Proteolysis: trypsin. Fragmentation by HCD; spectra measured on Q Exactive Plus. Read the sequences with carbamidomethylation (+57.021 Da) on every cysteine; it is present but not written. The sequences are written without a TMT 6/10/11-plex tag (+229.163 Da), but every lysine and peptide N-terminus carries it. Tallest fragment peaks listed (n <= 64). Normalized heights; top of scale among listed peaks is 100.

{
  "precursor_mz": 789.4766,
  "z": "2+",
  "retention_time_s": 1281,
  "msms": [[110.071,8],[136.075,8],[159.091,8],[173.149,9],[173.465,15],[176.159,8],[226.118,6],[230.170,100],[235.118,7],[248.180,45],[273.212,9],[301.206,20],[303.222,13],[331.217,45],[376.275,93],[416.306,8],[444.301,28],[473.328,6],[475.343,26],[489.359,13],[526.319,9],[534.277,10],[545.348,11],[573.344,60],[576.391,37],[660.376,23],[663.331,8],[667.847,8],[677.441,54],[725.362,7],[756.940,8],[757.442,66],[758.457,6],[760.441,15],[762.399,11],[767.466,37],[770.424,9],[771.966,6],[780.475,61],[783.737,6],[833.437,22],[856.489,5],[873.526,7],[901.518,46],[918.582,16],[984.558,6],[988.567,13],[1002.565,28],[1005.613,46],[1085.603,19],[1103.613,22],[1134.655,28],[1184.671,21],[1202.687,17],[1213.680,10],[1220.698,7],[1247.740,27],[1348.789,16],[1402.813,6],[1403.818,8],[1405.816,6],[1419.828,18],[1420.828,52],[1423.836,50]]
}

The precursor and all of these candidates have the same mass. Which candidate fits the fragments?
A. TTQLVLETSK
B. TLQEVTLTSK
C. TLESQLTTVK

Option C, TLESQLTTVK. Matched b and y ion counts: 4 for A, 8 for B and 16 for C.

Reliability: secure, 99%
Assigned peaks: 376.28 y1, 475.34 y2, 576.39 y3, 677.44 y4, 918.58 y6, 1005.61 y7, 1134.66 y8, 1247.74 y9, 331.22 b1, 444.30 b2, 573.34 b3, 660.38 b4, 901.52 b6, 1002.57 b7, 1103.61 b8, 1202.69 b9, 770.42 b5-H2O, 984.56 b7-H2O, 1085.60 b8-H2O, 1184.67 b9-H2O, 303.22 a1, 416.31 a2, 545.35 a3, 873.53 a6, 780.48 precursor-H2O++, 230.17 tag ion